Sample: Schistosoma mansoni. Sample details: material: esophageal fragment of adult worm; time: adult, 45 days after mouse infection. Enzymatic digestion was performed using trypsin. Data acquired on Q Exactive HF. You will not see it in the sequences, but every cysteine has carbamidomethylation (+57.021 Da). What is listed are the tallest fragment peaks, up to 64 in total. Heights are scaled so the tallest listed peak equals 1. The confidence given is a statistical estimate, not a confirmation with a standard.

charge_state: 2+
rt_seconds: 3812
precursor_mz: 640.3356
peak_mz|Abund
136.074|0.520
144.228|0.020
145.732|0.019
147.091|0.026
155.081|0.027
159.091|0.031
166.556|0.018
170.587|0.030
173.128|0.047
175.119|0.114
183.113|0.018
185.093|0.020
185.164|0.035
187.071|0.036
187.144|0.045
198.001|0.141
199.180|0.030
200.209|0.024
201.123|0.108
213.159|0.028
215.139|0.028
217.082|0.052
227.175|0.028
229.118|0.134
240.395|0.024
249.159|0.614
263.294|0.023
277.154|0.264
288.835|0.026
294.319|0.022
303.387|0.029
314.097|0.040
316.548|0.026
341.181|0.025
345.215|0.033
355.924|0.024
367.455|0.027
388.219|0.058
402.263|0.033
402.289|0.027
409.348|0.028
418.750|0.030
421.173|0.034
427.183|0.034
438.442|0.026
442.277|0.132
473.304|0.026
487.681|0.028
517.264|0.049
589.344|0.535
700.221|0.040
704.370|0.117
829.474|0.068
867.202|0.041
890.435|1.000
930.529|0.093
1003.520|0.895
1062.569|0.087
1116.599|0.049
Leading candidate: YLIGEDFPGIR [firm]
Chemical formula: C60H90N14O17; Calculated monoisotopic mass: 1278.6608 Da; Bond coverage: 7 of 10; Source protein: Eh domain containing/past-1-related (A0A3Q0KGY0); Location: 75-85; Organism: Schistosoma mansoni; Residues whose order the peaks leave open: G4-E5, P8-I10
Interpreted peaks:
136.074 immonium Y
155.081 int(PG)
175.119 y1
187.071 int(GE)
199.180 int(LI-CO)
227.175 int(LI)
249.159 a2
277.154 b2
442.277 y4
589.344 y5
704.370 y6
890.435 y8
1003.520 y9
1116.599 y10